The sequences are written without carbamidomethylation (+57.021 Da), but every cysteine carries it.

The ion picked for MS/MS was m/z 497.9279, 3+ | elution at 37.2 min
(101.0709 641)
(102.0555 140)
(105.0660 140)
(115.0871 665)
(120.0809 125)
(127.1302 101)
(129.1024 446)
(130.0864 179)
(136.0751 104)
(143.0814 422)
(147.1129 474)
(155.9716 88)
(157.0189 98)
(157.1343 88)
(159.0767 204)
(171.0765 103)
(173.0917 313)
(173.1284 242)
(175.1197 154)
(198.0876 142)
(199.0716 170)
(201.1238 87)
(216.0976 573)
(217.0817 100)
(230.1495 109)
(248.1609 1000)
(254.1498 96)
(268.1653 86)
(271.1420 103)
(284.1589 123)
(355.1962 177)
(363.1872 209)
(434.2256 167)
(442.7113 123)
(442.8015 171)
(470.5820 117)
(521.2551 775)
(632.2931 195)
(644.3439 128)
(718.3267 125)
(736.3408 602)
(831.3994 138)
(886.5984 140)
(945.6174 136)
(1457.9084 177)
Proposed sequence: AAQSLTALSQSADTK (prob. 99%)
Modified residues: none | Formula: C61H106N18O25 | Calculated mass: 1490.7577 Da | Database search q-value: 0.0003 | From protein: Uncharacterized protein (HMPREF9195_00429, A0AA87NTM1) | Precursor neutral mass: 1490.762 Da
Assignments:
(101.0709 641) = immonium Q
(102.0555 140) = n/a
(105.0660 140) = n/a
(115.0871 665) = a2
(120.0809 125) = n/a
(127.1302 101) = n/a
(129.1024 446) = y1-18
(130.0864 179) = y1-17
(136.0751 104) = n/a
(143.0814 422) = b2
(147.1129 474) = y1
(155.9716 88) = n/a
(157.0189 98) = n/a
(157.1343 88) = n/a
(159.0767 204) = internal SA
(171.0765 103) = n/a
(173.0917 313) = y3-18(2+)
(173.1284 242) = internal SL-28
(175.1197 154) = n/a
(198.0876 142) = internal QS-18
(199.0716 170) = internal DT-18
(201.1238 87) = internal SL
(216.0976 573) = internal QS
(217.0817 100) = internal DT
(230.1495 109) = y2-18
(248.1609 1000) = y2
(254.1498 96) = n/a
(268.1653 86) = n/a
(271.1420 103) = b3
(284.1589 123) = n/a
(355.1962 177) = n/a
(363.1872 209) = y3
(434.2256 167) = y4
(442.7113 123) = n/a
(442.8015 171) = n/a
(470.5820 117) = n/a
(521.2551 775) = y5
(632.2931 195) = y6-17
(644.3439 128) = n/a
(718.3267 125) = y7-18
(736.3408 602) = y7
(831.3994 138) = n/a
(886.5984 140) = n/a
(945.6174 136) = n/a
(1457.9084 177) = n/a

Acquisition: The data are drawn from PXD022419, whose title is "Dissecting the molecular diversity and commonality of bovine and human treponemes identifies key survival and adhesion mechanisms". Sample details: material: cell pellet. Proteins were proteolysed with trypsin. The mass spectrometer was Q Exactive.